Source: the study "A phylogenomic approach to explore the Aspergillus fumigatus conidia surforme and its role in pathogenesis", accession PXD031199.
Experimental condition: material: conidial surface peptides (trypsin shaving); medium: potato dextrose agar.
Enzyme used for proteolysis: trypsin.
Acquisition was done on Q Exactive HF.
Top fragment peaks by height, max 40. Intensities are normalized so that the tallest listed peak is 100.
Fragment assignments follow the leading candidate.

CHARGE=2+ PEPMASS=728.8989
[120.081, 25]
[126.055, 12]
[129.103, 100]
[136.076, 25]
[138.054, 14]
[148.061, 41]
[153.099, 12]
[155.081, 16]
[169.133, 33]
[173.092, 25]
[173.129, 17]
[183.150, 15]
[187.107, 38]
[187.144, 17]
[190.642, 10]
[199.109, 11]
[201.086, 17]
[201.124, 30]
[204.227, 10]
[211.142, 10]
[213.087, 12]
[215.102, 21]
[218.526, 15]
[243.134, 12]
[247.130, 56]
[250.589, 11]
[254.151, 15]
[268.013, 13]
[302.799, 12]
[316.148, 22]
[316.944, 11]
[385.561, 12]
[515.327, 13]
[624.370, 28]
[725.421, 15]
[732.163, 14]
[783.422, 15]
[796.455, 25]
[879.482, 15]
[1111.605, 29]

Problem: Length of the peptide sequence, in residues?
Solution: The peptide is 14 residues long.

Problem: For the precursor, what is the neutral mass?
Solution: Neutral mass = 2 × (m/z − 1.00728) = 1455.783 Da.

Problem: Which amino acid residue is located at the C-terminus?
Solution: E, glutamate.

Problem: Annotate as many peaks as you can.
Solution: 148.061 (y_1 +E) | 247.130 (y_2 +V) | 201.086 (b_2 +AE) | 624.370 (b_6) | 725.421 (b_7 +T) | 796.455 (b_8 +A) | 1111.605 (b_11 +TVD) | 879.482 (b_9-H2O) | 173.092 (a_2) | 316.148 (internal-TVD)

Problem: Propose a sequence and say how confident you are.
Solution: AEKPVVTATVDVVE
Probability: 99%